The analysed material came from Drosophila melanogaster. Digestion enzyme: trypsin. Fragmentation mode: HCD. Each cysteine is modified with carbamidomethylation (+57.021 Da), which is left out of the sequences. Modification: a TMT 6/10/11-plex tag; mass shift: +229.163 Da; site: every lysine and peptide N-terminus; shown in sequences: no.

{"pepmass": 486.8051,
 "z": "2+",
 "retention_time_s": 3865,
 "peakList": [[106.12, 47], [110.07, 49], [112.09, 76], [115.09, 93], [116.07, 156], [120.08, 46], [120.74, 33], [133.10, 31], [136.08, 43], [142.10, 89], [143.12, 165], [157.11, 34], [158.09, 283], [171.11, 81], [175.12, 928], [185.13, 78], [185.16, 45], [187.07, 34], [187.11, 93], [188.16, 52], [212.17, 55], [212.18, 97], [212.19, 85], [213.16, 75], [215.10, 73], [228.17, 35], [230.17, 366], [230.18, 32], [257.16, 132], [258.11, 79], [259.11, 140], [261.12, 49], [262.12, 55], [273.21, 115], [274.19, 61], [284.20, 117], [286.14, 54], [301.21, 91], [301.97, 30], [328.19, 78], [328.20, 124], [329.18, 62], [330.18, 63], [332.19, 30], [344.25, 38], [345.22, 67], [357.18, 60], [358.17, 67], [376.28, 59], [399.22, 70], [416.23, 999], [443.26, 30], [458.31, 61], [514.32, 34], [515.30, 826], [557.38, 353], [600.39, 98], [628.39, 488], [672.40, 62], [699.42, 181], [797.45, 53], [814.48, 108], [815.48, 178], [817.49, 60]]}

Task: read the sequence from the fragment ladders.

The precursor's neutral mass is 971.596 Da, given m/z 486.8051 and charge 2+.

y ions in order from the C-terminus, measured from water plus a proton (19.018):
y1 175.12: +156.10 = R
y2 274.19: +99.07 = V
y3 345.22: +71.03 = A
y4 458.31: +113.09 = L/I
y5 557.38: +99.07 = V
y6 672.40: +115.02 = D
MH+ exceeds the last y ion by 300.20, corresponding to A with the terminal +229.16

Reading from the N-terminal end, the b series starts at a proton (1.007):
b1 301.21: +300.20 = A with the terminal +229.16
b2 416.23: +115.02 = D
b3 515.30: +99.07 = V
b4 628.39: +113.09 = L/I
b5 699.42: +71.03 = A
From the last b ion up to MH+ less water: 255.17 = maybe R + V; order not shown

So the match is ADVIAVR, and its mass works out to 971.597 Da. Caveat: nothing in these steps tells L from I.

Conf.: secure
Ions assigned: 112.09 is R-NH3 immonium | 143.12 is int. AV-CO | 157.11 is y1-H2O | 158.09 is y1-NH3 | 171.11 is int. AV | 175.12 is y1 | 185.13 is int. IA | 185.16 is int. VI-CO | 187.11 is int. DV-CO | 213.16 is int. VI | 215.10 is int. DV | 230.17 is tag ion | 257.16 is y2-NH3 | 273.21 is a1 | 274.19 is y2 | 284.20 is int. VIA | 301.21 is b1 | 328.19 is int. DVI | 328.20 is y3-NH3 | 345.22 is y3 | 399.22 is int. DVIA | 416.23 is b2 | 458.31 is y4 | 515.30 is b3 | 557.38 is y5 | 600.39 is a4 | 628.39 is b4 | 672.40 is y6 | 699.42 is b5